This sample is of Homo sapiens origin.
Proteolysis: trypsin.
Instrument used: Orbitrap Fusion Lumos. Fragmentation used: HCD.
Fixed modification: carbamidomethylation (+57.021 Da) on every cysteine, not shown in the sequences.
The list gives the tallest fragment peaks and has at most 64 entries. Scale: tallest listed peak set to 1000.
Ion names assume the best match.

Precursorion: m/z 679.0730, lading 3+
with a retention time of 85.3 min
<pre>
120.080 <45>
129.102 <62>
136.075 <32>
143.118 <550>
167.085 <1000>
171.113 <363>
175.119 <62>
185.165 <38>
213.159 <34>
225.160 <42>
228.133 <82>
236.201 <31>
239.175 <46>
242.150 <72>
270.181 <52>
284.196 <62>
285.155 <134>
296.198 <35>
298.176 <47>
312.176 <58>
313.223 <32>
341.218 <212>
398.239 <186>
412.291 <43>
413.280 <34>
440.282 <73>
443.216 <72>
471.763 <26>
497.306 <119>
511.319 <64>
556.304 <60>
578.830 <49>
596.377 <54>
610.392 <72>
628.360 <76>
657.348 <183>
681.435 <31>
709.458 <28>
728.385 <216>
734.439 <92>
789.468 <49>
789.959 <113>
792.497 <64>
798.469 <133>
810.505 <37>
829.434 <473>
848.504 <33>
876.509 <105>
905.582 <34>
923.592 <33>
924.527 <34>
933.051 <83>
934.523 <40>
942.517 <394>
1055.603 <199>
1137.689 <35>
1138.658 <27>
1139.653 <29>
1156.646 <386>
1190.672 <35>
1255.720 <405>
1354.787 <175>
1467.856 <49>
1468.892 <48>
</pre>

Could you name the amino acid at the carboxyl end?
R (arginine).

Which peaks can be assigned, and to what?
175.119 y(1)+
312.176 y(2)+
443.216 y(3)+
556.304 y(4)+
657.348 y(5)+
728.385 y(6)+
829.434 y(7)+
942.517 y(8)+
471.763 y(8)++
1055.603 y(9)+
1156.646 y(10)+
578.830 y(10)++
1255.720 y(11)+
628.360 y(11)++
1354.787 y(12)+
1467.856 y(13)+
734.439 y(13)++
798.469 y(14)++
876.509 y(16)++
933.051 y(17)++
171.113 b(2)+
284.196 b(3)+
341.218 b(4)+
440.282 b(5)+
681.435 b(7)+
789.468 y(14)-H2O++
789.959 y(14)-NH3++
924.527 y(17)-NH3++
143.118 a(2)+
313.223 a(4)+
412.291 a(5)+
185.165 internal VL-CO
213.159 internal VL
228.133 internal VQ
242.150 internal QL
270.181 internal VLG
285.155 internal GVQ
398.239 internal LGVQ

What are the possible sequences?
AVLGVQLVVTLLTATLMHR - confident

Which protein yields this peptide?
Transmembrane protein 161A (TMEM161A, Q9NX61), residues 2 to 20.

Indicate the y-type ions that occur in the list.
y1, y2, y3, y4, y5, y6, y7, y8, y9, y10, y11, y12, y13, y14, y16 and y17.

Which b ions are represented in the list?
b2, b3, b4, b5 and b7.